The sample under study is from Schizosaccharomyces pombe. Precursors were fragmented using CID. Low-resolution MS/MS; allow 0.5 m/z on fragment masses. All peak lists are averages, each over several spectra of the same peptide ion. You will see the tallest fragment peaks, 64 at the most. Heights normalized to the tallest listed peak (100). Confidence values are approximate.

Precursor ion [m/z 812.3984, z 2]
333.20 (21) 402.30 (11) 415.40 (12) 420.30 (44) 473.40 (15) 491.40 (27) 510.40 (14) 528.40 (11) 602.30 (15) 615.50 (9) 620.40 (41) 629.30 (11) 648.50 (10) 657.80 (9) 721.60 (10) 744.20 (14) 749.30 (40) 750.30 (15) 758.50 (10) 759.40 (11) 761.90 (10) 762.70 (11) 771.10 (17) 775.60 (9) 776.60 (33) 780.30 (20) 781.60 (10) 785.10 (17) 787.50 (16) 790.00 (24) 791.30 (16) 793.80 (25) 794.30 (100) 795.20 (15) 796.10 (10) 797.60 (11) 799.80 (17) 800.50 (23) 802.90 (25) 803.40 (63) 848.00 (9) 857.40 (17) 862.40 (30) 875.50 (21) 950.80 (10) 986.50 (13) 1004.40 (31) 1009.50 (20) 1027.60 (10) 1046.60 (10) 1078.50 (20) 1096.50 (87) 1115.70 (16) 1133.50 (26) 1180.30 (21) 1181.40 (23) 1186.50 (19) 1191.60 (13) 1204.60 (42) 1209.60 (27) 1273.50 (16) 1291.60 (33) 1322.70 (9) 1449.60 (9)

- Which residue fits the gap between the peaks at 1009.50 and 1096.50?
  The separation is 87.00, consistent with serine (S) at residue mass 87.03.

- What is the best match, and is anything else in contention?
  ATEILSM[Oxidation]IEEASGTR 99%

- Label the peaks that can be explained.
  * 333.20 = y3
* 420.30 = y4
* 491.40 = y5
* 620.40 = y6
* 749.30 = y7
* 862.40 = y8
* 1009.50 = y9
* 1096.50 = y10
* 1209.60 = y11
* 1322.70 = y12
* 528.40 = b5
* 615.50 = b6
* 875.50 = b8
* 1004.40 = b9
* 1133.50 = b10
* 1204.60 = b11
* 1291.60 = b12
* 1449.60 = b14
* 602.30 = y6-H2O
* 1078.50 = y10-H2O
* 1191.60 = y11-H2O
* 510.40 = b5-H2O
* 857.40 = b8-H2O
* 986.50 = b9-H2O
* 1186.50 = b11-H2O
* 803.40 = prec-H2O++
* 750.30 = y7 M+1

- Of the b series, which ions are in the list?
  b5, b6, b8, b9, b10, b11, b12 and b14.

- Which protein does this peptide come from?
  Structural maintenance of chromosomes protein 2 (cut14, P41003), residues 158 to 172.

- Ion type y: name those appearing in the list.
  y3, y4, y5, y6, y7, y8, y9, y10, y11 and y12.

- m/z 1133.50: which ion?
  It is b10 at m/z 1133.50: the first 10 residues (ATEILSMIEE), charge 1+.